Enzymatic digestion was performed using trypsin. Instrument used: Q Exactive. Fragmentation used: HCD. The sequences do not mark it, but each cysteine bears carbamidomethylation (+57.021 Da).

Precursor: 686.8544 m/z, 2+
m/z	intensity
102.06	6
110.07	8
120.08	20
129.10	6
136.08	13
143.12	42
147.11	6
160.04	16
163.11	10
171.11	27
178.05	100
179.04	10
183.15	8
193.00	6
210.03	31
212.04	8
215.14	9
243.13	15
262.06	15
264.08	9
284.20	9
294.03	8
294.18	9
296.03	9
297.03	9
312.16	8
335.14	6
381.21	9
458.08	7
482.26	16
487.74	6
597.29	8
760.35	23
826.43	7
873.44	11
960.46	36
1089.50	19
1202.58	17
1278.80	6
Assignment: AVLESIYDTSFK (0.99)
Modifications: none | Calculated mass: 1371.6922 Da | Order taken from the database: A1-V2
Fragment assignments:
- immonium E, 102.06
- immonium F, 120.08
- y1-H2O, 129.10
- immonium Y, 136.08
- a2, 143.12
- y1, 147.11
- b2, 171.11
- internal LE-CO, 215.14
- internal LE, 243.13
- b3, 284.20
- y2, 294.18
- y3, 381.21
- y4, 482.26
- y5, 597.29
- y6, 760.35
- y7, 873.44
- y8, 960.46
- y9, 1089.50
- y10, 1202.58